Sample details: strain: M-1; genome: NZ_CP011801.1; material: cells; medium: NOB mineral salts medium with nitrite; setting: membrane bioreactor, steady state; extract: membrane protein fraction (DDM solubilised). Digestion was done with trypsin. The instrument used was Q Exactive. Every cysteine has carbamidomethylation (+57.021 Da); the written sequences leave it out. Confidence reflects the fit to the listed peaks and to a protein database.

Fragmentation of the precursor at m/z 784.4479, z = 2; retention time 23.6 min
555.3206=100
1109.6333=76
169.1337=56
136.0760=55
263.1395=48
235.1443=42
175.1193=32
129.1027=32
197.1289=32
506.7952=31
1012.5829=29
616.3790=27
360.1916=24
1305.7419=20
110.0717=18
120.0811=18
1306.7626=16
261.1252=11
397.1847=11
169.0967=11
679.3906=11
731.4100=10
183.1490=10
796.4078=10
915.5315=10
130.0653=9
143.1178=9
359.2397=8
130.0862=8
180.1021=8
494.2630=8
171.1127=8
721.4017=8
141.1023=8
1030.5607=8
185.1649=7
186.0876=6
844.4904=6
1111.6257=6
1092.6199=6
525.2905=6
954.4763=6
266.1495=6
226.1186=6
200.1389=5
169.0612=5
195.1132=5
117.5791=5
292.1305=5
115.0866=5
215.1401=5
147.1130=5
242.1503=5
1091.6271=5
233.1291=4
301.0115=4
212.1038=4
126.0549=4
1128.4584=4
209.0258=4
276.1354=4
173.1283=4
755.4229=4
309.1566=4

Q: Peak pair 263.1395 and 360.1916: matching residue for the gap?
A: Taking the difference yields 97.0521, in agreement with proline (P), residue mass 97.0528.

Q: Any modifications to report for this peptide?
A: No, none to report.

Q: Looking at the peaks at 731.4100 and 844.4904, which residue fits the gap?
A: The interval measures 113.0804 and matches leucine or isoleucine (L/I), residue mass 113.0841.

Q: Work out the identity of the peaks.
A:
555.3206 y10 2+
1109.6333 y10
169.1337 internal PV-CO
136.0760 Y immonium
263.1395 b2
235.1443 a2
175.1193 y1
197.1289 internal PV
506.7952 y9 2+
1012.5829 y9
616.3790 y5
360.1916 b3
1305.7419 y12
261.1252 internal YP
169.0967 internal PA
731.4100 y6
915.5315 y8
359.2397 y3
494.2630 internal PPAID
141.1023 internal PA-CO
844.4904 y7
1092.6199 y10-NH3
266.1495 internal PPA
195.1132 internal PP
1091.6271 y10-H2O
233.1291 internal YP-CO

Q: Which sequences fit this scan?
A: VYPVPPAIDKEIAR (99%)